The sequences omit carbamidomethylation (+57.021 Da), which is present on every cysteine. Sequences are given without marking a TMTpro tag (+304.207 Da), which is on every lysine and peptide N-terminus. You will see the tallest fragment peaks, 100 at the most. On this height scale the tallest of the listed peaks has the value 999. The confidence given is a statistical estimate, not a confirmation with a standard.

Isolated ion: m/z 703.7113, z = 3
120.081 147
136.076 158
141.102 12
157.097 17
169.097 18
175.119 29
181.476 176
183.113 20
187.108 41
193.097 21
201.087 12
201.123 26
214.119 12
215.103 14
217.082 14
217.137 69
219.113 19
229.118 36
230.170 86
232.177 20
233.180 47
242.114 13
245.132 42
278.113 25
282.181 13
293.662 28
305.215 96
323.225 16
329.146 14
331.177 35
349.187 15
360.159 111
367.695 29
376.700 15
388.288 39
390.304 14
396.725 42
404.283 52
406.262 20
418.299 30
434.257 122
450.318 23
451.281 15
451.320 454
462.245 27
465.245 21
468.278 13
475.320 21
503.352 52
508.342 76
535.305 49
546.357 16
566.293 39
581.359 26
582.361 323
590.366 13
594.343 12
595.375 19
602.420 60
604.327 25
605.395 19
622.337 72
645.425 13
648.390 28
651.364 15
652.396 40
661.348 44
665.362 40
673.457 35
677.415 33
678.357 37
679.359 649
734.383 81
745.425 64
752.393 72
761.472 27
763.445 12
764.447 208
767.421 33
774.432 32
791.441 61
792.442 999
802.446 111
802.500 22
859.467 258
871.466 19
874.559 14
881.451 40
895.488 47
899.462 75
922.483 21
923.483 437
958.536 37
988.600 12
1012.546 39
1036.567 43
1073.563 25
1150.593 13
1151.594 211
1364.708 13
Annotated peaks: y1 +K at 451.320; y2 +M at 582.361; y3 +Y at 745.425; y4 +G at 802.446; y5 +G at 859.467; y6 +V at 958.536; y7 +D at 1073.563; b1 +E at 434.257; b2 +T at 535.305; b3 +S at 622.337; b4 +G at 679.359; b5 +L at 792.442; b6 +M at 923.483; b7 +L at 1036.567; b8 +D at 1151.594; b11 +VGG at 1364.708; b3-H2O at 604.327; b4-H2O at 661.348; b5-H2O at 774.432; a1 at 406.262; a3 at 594.343; a4 at 651.364; a5 at 764.447; a6 at 895.488; internal-VG at 157.097; internal-DV-CO at 187.108; internal-LD-CO at 201.123; internal-VGG at 214.119; internal-DV at 215.103; internal-LM-CO at 217.137; internal-LD at 229.118; internal-LM at 245.132; internal-GGY at 278.113; internal-DVGG at 329.146; internal-MLD at 360.159; imm. Y at 136.076; whole tag at 305.215
Shortlist:
#1 ETSGLMLDVGGYMK	very strong, 99%
PTMs: only the fixed ones | Calculated mass: 2108.1143 Da | Precursor error: -1.1 ppm | Cleavages seen: 13 of 13 | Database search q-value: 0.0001 | Protein: Phospholysine phosphohistidine inorganic pyrophosphate phosphatase (Lhpp, Q9D7I5) | Position in protein: 161-174 | Precursor neutral mass: 2108.112 Da
Looks chimeric with: EITIINPAQFPEK, charge 3, m/z 703.41; its peaks: b3 at 648.390; y3 at 677.415; b4 at 761.472; b5 at 874.559; b6 at 988.600

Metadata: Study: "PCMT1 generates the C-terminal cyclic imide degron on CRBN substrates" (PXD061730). Species in the dataset: Homo sapiens and Mus musculus. The protease here was trypsin. The fragmentation method was HCD, and the measurements were made on Orbitrap Eclipse.